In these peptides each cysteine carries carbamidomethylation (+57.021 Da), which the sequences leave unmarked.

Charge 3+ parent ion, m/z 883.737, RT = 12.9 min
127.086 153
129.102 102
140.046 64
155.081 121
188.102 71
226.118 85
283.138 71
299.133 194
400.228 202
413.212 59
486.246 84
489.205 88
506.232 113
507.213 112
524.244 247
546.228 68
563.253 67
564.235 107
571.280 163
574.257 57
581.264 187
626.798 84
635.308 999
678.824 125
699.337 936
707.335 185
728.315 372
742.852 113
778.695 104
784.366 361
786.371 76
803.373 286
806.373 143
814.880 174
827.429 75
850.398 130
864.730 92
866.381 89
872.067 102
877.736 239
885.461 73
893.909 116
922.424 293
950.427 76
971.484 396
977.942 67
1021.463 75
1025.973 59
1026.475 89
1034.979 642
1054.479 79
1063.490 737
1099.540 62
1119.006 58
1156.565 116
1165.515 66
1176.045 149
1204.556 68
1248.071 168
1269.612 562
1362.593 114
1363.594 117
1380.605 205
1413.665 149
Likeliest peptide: GPAGP(+15.99)QGPQGSAGSAGSP(+15.99)GQSGKP(+15.99)GEAGPR (prob. 25%)
Precursor neutral mass: 2648.189 Da
Assigned peaks: {"127.086": "a2", "155.081": "b2", "226.118": "b3", "283.138": "b4", "299.133": "internal GP(+15.99)Q", "400.228": "y4", "486.246": "y10++", "506.232": "b6-H2O", "507.213": "b6-NH3", "524.244": "b6", "563.253": "b7-H2O", "564.235": "b7-NH3", "571.280": "internal P(+15.99)GQSGK", "581.264": "b7", "626.798": "y13-NH3++", "635.308": "y13++", "678.824": "y14++", "699.337": "y7", "707.335": "y15++", "742.852": "y16++", "786.371": "y17++", "806.373": "b9", "814.880": "y18++", "827.429": "y8", "850.398": "y19++", "864.730": "y29+++", "877.736": "precursor-H2O+++", "893.909": "y20++", "922.424": "y21++", "950.427": "b11", "971.484": "y10", "977.942": "y22-NH3++", "1021.463": "b12", "1025.973": "y23-H2O++", "1026.475": "y23-NH3++", "1034.979": "y23++", "1054.479": "y24-H2O++", "1063.490": "y24++", "1099.540": "y11", "1119.006": "y25-NH3++", "1156.565": "y12", "1165.515": "b14", "1248.071": "y28++", "1269.612": "y13", "1362.593": "b17-H2O", "1363.594": "b17-H2O 13C", "1380.605": "b17", "1413.665": "y15"}

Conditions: The sample was prepared from Actinia fragacea. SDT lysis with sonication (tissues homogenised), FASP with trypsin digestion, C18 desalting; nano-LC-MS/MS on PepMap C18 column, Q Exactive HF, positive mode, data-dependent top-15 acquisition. The sample: extract: SDT buffer protein extract, trypsin digest. Digestion: trypsin. Fragmentation was carried out by HCD, with Q Exactive HF as the instrument.